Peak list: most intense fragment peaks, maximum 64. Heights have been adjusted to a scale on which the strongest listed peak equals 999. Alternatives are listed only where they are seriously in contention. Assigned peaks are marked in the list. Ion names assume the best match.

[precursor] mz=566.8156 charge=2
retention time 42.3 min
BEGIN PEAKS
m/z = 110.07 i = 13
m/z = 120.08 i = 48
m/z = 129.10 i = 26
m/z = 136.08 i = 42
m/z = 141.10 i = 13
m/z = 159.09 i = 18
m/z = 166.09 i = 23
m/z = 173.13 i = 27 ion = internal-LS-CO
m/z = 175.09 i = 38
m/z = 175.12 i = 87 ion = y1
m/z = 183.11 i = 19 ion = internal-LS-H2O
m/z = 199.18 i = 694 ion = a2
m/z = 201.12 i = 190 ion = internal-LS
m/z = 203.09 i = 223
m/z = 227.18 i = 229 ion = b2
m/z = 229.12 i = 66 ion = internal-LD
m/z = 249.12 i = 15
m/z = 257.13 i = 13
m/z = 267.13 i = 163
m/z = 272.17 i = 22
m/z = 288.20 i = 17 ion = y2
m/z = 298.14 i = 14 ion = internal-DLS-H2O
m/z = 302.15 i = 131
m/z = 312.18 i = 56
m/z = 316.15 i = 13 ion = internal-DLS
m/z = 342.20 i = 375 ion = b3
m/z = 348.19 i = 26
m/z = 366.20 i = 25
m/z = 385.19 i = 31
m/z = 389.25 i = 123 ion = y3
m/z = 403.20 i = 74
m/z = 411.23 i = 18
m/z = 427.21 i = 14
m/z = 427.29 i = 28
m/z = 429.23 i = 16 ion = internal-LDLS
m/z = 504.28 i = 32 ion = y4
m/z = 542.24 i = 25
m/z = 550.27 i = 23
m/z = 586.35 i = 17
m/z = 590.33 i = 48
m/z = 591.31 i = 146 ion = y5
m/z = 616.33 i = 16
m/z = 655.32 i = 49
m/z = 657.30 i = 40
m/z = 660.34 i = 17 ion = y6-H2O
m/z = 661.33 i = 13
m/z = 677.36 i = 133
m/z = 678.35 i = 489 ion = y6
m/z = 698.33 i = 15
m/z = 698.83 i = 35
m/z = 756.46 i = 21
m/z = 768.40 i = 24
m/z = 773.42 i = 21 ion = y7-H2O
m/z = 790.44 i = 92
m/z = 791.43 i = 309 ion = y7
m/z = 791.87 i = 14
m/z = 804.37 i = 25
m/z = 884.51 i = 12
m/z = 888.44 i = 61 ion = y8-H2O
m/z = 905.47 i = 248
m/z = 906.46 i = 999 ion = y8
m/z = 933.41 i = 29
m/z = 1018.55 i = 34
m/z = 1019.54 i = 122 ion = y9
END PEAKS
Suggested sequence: LLDLSSN[+0.9840]TLR
Estimated probability: 99%
Calculated monoisotopic mass: 1131.6136 Da
Matched intensity: 67%
Protein: Amphoterin-induced protein 3 (AMIGO3, Q86WK7)
Position in protein: 113-122
Residues whose order the peaks leave open: none

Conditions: Sample from Homo sapiens. The digestion used trypsin. Fragmentation type: HCD.